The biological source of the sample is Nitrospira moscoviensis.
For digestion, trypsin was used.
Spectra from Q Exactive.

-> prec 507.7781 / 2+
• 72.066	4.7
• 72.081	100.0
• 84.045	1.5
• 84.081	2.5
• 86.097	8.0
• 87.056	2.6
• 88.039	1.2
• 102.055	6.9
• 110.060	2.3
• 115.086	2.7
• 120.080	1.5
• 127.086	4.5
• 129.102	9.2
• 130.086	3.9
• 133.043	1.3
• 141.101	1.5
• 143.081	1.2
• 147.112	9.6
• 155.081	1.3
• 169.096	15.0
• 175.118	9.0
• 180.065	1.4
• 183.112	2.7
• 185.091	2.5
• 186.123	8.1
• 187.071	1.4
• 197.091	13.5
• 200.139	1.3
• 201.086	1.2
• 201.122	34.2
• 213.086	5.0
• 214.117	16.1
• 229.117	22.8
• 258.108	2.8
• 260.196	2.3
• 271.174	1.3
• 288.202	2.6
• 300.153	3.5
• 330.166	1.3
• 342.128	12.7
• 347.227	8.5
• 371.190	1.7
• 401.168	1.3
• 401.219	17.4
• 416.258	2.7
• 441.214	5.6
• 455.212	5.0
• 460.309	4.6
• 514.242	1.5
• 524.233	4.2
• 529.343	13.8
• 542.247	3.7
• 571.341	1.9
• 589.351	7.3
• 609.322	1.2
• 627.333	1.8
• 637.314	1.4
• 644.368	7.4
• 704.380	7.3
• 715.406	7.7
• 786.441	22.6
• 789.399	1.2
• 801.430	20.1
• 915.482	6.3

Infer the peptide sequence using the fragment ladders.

The precursor is at m/z 507.7781, its charge is 2+, and its neutral mass is 1013.542 Da.

For the y series, read from the C-terminus and start from water plus a proton (19.018):
y1 175.118: +156.100 = R
y2 288.202: +113.084 = L/I
y3 416.258: +128.056 = Q
y4 529.343: +113.085 = L/I
y5 644.368: +115.025 = D
y6 715.406: +71.038 = A
y7 786.441: +71.035 = A
y8 915.482: +129.041 = E
Difference between MH+ and the last y ion: 99.07 = V

b ladder, starting at 1.007 for a proton, read from the N-terminus:
b2 229.117: +228.110 = a gap, perhaps D + L/I, or E + V, or M + P
b3 300.153: +71.036 = A
b4 371.190: +71.037 = A

Assigned peptide VEAADLQLR, theoretical mass 1013.551 Da. The masses do not tell L from I, so that choice is not read from the ladders.

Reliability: confident, 99%
Explained peaks: 175.118 [y1 +R] | 288.202 [y2 +L] | 416.258 [y3 +Q] | 529.343 [y4 +L] | 644.368 [y5 +D] | 715.406 [y6 +A] | 786.441 [y7 +A] | 915.482 [y8 +E] | 229.117 [b2 +VE] | 300.153 [b3 +A] | 371.190 [b4 +A] | 271.174 [y2-NH3] | 201.122 [a2] | 115.086 [internal AA-CO] | 143.081 [internal AA] | 187.071 [internal AD] | 201.086 [internal EA] | 258.108 [internal AAD] | 72.081 [imm(V)] | 84.045 [imm(E-H2O)] | 86.097 [imm(L/I)] | 88.039 [imm(D)] | 102.055 [imm(E)]